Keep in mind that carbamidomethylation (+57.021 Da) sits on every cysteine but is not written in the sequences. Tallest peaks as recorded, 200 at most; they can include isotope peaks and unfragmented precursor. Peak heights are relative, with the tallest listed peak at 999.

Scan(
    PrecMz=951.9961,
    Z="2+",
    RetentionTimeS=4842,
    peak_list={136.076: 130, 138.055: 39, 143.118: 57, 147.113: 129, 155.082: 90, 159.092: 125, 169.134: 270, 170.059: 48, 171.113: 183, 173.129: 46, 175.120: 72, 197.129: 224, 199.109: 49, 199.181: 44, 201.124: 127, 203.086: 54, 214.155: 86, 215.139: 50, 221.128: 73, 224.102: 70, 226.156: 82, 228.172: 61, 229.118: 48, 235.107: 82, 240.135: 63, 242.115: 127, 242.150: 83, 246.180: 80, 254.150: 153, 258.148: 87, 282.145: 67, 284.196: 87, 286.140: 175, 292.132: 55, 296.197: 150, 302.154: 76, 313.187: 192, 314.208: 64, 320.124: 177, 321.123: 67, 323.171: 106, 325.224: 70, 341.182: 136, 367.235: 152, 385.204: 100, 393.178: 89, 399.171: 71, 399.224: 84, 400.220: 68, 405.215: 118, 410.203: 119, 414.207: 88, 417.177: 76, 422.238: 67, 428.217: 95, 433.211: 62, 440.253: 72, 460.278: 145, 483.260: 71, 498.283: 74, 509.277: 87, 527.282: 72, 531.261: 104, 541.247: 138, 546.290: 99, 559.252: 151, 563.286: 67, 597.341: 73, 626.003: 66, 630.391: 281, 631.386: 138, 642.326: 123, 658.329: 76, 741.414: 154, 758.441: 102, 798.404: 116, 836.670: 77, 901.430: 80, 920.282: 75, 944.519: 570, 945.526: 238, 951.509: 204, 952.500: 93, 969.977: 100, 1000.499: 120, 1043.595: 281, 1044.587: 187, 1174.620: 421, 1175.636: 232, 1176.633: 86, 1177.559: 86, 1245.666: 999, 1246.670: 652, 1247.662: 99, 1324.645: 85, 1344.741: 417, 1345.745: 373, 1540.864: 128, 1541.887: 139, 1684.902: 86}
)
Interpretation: MSSGPVVAMVWQGLDVVK, confident, 99%
PTMs: none
Chemical formula: C85H139N21O24S2
Theoretical neutral mass: 1901.9743 Da
Matched intensity: 51%
Bond coverage: 12 of 17
Neutral mass: 1901.978 Da
Cleavage: one end was not made by the enzyme
Ions assigned: [(147.11, "y_1 +K"), (246.18, "y_2 +V"), (460.28, "y_4 +DV"), (630.39, "y_6 +GL"), (758.44, "y_7 +Q"), (944.52, "y_8 +W"), (1043.60, "y_9 +V"), (1174.62, "y_10 +M"), (1245.67, "y_11 +A"), (1344.74, "y_12 +V"), (1540.86, "y_14 +PV"), (1684.90, "y_16 +SG"), (559.25, "b_6"), (658.33, "b_7 +V"), (228.17, "y_2-H2O"), (741.41, "y_7-NH3"), (541.25, "b_6-H2O"), (531.26, "a_6"), (224.10, "int SGP-H2O"), (242.12, "int SGP"), (254.15, "int GPV"), (286.14, "int GLD"), (296.20, "int PVV"), (302.15, "int VAM"), (341.18, "int SGPV"), (367.24, "int PVVA"), (597.34, "int PVVAMV"), (159.09, "imm W"), (945.53, "y_8 isotope"), (1246.67, "y_11 isotope"), (1345.75, "y_12 isotope")]

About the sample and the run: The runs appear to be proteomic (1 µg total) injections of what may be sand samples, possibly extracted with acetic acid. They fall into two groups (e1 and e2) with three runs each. Proteins were digested with trypsin. Note that fragmentation was by HCD.